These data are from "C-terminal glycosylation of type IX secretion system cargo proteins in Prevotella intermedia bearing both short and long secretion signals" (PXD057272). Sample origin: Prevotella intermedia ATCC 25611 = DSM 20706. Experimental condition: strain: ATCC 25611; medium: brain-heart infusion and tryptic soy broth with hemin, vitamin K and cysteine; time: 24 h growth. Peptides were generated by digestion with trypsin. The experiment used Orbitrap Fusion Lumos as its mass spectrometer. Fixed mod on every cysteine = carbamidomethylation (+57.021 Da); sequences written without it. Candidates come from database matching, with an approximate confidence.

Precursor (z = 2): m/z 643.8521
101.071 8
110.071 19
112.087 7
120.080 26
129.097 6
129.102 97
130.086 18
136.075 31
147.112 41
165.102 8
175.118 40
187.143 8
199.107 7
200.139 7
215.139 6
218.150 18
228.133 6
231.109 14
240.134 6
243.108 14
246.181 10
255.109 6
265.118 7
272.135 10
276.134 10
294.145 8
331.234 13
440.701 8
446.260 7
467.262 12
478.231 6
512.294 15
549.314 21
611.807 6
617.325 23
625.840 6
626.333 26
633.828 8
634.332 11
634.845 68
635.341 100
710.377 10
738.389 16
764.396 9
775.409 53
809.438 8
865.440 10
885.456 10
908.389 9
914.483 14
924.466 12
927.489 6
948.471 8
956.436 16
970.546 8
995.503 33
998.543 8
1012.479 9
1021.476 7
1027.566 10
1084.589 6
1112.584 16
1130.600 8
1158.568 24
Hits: {"QNIRPEFLNR": 0.99}
PTMs: none | Theoretical neutral mass: 1285.6891 Da | Matched intensity: 42% | Protein: Chaperone protein ClpB (clpB, A0A2G9IGD8) | Location: 752-761 | Organism: Prevotella intermedia | Neutral mass: 1285.690 Da | Order not fixed by the main ion series: Q1-N2, I3-R4, P5-E6
Annotated peaks: 101.07 is a1+, 112.09 is imm R-NH3, 120.08 is imm F, 175.12 is y1+, 243.11 is b2+, 272.14 is y2-NH3+, 512.29 is b4+, 549.31 is y4+, 634.85 is prec-H2O++, 635.34 is prec-NH3++, 738.39 is b6+, 775.41 is y6+, 885.46 is b7+, 914.48 is y7-NH3+, 970.55 is a8+, 998.54 is b8+, 1027.57 is y8-NH3+, 1084.59 is a9+, 1112.58 is b9+
Apparently also in the isolation window: KYADVTYDIAK, charge 2, m/z 643.83; its peaks: 147.11 is y1+, 218.15 is y2+, 331.23 is y3+, 446.26 is y4+, 478.23 is b4+, 809.44 is y7+, 924.47 is y8+, 956.44 is b8+, 995.50 is y9+, 1158.57 is y10+